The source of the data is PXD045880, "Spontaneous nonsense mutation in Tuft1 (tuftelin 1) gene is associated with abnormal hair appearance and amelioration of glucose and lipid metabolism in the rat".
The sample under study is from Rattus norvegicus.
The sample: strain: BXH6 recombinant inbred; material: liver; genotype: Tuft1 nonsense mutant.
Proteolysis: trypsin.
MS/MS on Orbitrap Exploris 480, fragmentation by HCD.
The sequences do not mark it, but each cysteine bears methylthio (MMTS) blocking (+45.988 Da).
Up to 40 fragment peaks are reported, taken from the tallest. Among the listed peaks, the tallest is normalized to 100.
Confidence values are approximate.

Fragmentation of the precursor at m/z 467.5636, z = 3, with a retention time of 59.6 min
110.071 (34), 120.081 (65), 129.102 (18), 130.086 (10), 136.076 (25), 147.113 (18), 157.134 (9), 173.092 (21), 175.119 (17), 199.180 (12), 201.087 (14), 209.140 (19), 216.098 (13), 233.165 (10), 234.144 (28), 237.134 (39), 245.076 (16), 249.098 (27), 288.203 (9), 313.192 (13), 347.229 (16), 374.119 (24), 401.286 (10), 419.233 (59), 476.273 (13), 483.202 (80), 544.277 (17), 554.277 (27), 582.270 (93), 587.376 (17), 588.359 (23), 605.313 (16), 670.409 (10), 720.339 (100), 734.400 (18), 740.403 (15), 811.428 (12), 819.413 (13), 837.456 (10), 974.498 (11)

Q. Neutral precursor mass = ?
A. Mass (neutral) 1399.669 Da, computed as (m/z − 1.00728) × 3.

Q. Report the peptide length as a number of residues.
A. 12 amino acid residues.

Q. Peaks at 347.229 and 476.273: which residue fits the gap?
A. A gap of 129.044 fits glutamate (E), residue mass 129.043.

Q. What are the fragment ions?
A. y6 = 720.339, b5 = 582.270, b4 = 483.202, b2 = 237.134, immonium H = 110.071, y2 = 234.144, a5 = 554.277, internal-DEE = 374.119, a2 = 209.140, y1 = 147.113, y1-18 = 129.102, y5 = 605.313, y3 = 347.229, internal-DE = 245.076, y4 = 476.273, y7 = 819.413, y1-17 = 130.086

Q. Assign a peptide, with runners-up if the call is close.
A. HVMDVVDEELSK 0.99